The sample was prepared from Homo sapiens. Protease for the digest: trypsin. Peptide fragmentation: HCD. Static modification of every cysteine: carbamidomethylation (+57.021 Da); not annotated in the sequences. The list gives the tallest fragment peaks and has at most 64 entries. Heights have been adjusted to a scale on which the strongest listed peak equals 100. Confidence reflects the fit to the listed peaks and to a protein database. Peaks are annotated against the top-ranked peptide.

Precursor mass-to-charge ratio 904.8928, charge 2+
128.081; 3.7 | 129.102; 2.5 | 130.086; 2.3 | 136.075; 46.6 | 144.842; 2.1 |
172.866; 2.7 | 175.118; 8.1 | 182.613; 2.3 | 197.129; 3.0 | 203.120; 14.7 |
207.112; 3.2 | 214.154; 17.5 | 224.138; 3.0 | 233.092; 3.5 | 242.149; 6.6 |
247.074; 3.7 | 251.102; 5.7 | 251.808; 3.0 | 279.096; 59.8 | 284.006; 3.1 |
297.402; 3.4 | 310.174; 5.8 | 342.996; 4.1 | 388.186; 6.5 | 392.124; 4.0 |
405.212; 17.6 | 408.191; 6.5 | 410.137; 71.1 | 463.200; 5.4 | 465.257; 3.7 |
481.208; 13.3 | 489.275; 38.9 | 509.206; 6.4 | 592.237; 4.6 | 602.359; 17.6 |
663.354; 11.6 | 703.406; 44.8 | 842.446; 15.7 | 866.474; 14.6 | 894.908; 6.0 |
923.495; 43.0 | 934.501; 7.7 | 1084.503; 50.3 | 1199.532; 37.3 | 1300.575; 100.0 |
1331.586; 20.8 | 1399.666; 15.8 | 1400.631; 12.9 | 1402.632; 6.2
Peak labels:
| m/z | ion |
|---|---|
| 175.12 | y1 +R |
| 1084.50 | y9 |
| 1199.53 | y10 +D |
| 1300.58 | y11 +T |
| 279.10 | b2 +YD |
| 410.14 | b3 +M |
| 509.21 | b4 +V |
| 392.12 | b3-H2O |
| 592.24 | b5-H2O |
| 251.10 | a2 |
| 481.21 | a4 |
| 247.07 | internal DM |
| 136.08 | imm(Y) |
Matches: {"YDMVTDCGYTISQ[+0.9840]VR": 0.80, "YDMVTDCGYTISQVR picked at isotope +1": 0.10}
Deamidation and a 13C precursor both add about 1 Da.
Protein match: Olfactomedin-like protein 3 (OLFML3, Q9NRN5)
Residues: 129-143
Neutral mass: 1807.771 Da